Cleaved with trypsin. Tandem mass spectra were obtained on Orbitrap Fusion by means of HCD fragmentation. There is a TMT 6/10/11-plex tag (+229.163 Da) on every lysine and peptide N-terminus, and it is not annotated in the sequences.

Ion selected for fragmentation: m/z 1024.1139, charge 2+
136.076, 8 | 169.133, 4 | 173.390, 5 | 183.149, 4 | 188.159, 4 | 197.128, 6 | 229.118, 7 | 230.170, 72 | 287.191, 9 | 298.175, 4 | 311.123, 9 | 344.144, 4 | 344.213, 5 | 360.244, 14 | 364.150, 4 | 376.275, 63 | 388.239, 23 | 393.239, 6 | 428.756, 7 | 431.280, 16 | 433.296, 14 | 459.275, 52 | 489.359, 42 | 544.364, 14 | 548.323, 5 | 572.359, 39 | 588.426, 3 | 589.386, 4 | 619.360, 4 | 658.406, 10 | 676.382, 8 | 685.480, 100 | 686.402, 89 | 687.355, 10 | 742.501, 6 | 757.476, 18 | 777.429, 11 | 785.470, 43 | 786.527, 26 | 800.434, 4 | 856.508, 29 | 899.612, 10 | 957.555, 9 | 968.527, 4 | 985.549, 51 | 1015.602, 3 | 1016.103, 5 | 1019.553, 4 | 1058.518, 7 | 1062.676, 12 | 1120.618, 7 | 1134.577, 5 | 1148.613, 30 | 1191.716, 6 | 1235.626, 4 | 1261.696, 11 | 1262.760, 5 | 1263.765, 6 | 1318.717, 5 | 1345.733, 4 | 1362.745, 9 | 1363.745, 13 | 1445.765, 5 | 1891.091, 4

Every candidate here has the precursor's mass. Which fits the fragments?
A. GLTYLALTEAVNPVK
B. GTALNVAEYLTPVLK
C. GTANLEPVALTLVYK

B, peptide GTALNVAEYLTPVLK. The b and y ions that match come to 2 for A, 20 for B and 5 for C.

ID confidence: high, 99%
Peak assignments: y(4) at 685.480; b(5) at 686.402; cleaved tag at 230.170; y(1) at 376.275; b(3) at 459.275; b(8) at 985.549; b(6) at 785.470; y(2) at 489.359; b(4) at 572.359; b(9) at 1148.613; b(7) at 856.508; y(5) at 786.527; b(2) at 388.239; a(6) at 757.476; a(3) at 431.280; a(4) at 544.364; a(2) at 360.244; b(11) isotope at 1363.745; y(7) at 1062.676; b(10) at 1261.696; y(6) at 899.612; a(5) at 658.406; a(8) at 957.555; b(11) at 1362.745; b(1) at 287.191; imm Y at 136.076; a(9) at 1120.618; y(9) isotope at 1263.765; int. PV at 197.128; y(8) at 1191.716; parent-NH3^2+ isotope at 1016.103; y(9) at 1262.760; int. AEY at 364.150; int. TPV at 298.175; int. PV-CO at 169.133; b(8)-NH3 at 968.527; y(3) at 588.426; parent-NH3^2+ at 1015.602